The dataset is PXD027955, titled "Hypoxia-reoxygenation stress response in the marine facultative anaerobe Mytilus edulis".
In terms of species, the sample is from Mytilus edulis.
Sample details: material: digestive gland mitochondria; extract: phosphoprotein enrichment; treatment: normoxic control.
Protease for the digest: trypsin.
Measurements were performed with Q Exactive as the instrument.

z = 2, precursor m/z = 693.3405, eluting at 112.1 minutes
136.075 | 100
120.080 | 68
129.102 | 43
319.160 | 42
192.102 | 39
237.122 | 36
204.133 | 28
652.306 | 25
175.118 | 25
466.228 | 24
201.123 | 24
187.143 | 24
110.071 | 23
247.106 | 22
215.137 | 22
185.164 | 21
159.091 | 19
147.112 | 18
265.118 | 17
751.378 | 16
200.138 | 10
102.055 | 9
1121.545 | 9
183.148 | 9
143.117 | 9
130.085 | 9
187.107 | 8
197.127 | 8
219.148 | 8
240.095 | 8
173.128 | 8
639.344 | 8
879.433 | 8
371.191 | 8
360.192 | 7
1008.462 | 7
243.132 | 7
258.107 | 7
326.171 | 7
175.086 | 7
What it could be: {"YTIEQVWFN[Deamidated]GK": "99%"}
Explained intensity: 73%
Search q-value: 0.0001
Source protein: Amine oxidase (MEDL_41478, A0A8S3TAR4)
Organism: Mytilus edulis
Stretches of unproven order: Y1-T2, I3-E4
Fragment ions: 136.075 immonium Y | 120.080 immonium F | 129.102 y1-18 | 319.160 y3 | 237.122 a2 | 204.133 y2 | 652.306 y5 | 466.228 y4 | 187.143 int. TI-28 | 247.106 b2-18 | 215.137 int. TI | 159.091 immonium W | 147.112 y1 | 265.118 b2 | 751.378 y6 | 102.055 immonium E | 130.085 y1-17 | 187.107 y2-17 | 197.127 int. TI-18 | 240.095 int. EQ-18 | 879.433 y7 | 371.191 int. IEQ | 360.192 b3-18 | 243.132 int. IE | 258.107 int. EQ